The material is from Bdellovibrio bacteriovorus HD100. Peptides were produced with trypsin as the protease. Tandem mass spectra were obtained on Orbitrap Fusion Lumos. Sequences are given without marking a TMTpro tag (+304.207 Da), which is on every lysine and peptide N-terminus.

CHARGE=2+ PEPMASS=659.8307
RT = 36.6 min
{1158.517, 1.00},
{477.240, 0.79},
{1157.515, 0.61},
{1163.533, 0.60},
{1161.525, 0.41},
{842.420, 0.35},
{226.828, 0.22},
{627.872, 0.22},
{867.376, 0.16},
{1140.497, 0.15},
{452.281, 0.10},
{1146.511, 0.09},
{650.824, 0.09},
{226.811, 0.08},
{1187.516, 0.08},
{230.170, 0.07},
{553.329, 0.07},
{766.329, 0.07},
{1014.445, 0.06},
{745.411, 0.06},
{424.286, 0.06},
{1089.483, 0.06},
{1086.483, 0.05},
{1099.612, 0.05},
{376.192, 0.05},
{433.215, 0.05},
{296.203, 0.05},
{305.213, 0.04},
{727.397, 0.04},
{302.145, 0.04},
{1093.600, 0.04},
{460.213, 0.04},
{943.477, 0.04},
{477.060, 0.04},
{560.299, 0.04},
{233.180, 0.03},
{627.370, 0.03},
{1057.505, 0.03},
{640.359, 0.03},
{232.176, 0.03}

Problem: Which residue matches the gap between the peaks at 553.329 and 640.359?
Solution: With a residue mass of 87.032, serine (S) matches the gap of 87.030.

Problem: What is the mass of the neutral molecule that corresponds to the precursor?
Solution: With 1.00728 as the proton mass, (m/z − 1.00728) × 2 = 1317.647 Da.

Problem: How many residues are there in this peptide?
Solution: Length: 10 residues.

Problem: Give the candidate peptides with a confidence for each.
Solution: FTSSDTGGSR (0.99)

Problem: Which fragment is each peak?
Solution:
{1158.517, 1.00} unknown,
{477.240, 0.79} y5+,
{1157.515, 0.61} unknown,
{1163.533, 0.60} unknown,
{1161.525, 0.41} unknown,
{842.420, 0.35} b5+,
{226.828, 0.22} unknown,
{627.872, 0.22} unknown,
{867.376, 0.16} y9+,
{1140.497, 0.15} unknown,
{452.281, 0.10} b1+,
{1146.511, 0.09} unknown,
{650.824, 0.09} prec-H2O++,
{226.811, 0.08} unknown,
{1187.516, 0.08} unknown,
{230.170, 0.07} unknown,
{553.329, 0.07} b2+,
{766.329, 0.07} y8+,
{1014.445, 0.06} unknown,
{745.411, 0.06} unknown,
{424.286, 0.06} a1+,
{1089.483, 0.06} unknown,
{1086.483, 0.05} unknown,
{1099.612, 0.05} unknown,
{376.192, 0.05} y4+,
{433.215, 0.05} unknown,
{296.203, 0.05} unknown,
{305.213, 0.04} whole tag,
{727.397, 0.04} b4+,
{302.145, 0.04} y3-NH3+,
{1093.600, 0.04} unknown,
{460.213, 0.04} y5-NH3+,
{943.477, 0.04} b6+,
{477.060, 0.04} unknown,
{560.299, 0.04} unknown,
{233.180, 0.03} unknown,
{627.370, 0.03} unknown,
{1057.505, 0.03} b8+,
{640.359, 0.03} b3+,
{232.176, 0.03} unknown

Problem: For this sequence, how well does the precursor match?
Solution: With a calculated m/z of 659.8316, the error comes to -1.3 ppm.

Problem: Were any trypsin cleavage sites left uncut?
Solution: Missed cleavages: none.

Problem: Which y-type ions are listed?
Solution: y4, y5, y8 and y9.

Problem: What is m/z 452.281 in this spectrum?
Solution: m/z 452.281 is labelled b1+, which refers to the first residue (F), charge 1+.